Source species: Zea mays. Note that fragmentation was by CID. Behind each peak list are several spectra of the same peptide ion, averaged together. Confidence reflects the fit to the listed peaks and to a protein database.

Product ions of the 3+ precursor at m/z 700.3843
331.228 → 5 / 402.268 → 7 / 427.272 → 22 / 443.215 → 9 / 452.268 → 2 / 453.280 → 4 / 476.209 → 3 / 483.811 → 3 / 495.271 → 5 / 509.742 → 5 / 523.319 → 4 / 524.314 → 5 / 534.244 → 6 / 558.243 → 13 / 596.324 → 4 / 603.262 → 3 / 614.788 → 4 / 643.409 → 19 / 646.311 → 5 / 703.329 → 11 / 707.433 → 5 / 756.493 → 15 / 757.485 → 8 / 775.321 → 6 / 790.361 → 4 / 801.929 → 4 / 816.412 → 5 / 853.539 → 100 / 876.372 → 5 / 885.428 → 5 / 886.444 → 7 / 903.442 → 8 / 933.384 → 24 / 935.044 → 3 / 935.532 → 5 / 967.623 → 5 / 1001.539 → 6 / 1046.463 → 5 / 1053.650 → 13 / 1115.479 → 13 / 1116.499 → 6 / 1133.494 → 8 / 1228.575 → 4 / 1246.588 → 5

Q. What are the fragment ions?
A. {"853.539": "y8", "933.384": "b9", "427.272": "y8²⁺", "643.409": "y6", "756.493": "y7", "1115.479": "b11-H2O", "1053.650": "y10", "558.243": "b11-H2O²⁺", "1133.494": "b11", "757.485": "y7 isotope", "402.268": "y4", "775.321": "b7", "1116.499": "b11-NH3", "876.372": "b8", "646.311": "internal-PGKDFT", "331.228": "y3", "935.532": "y18²⁺ isotope", "1046.463": "b10", "1246.588": "b12", "523.319": "internal-PLLQA", "1228.575": "b12-H2O", "614.788": "b12-H2O²⁺", "483.811": "y9²⁺", "935.044": "y18²⁺"}

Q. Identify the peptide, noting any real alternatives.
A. DDPGKDFTGISLPLLQAIAK
Posterior probability: 99%

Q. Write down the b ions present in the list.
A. b7, b8, b9, b10, b11 and b12.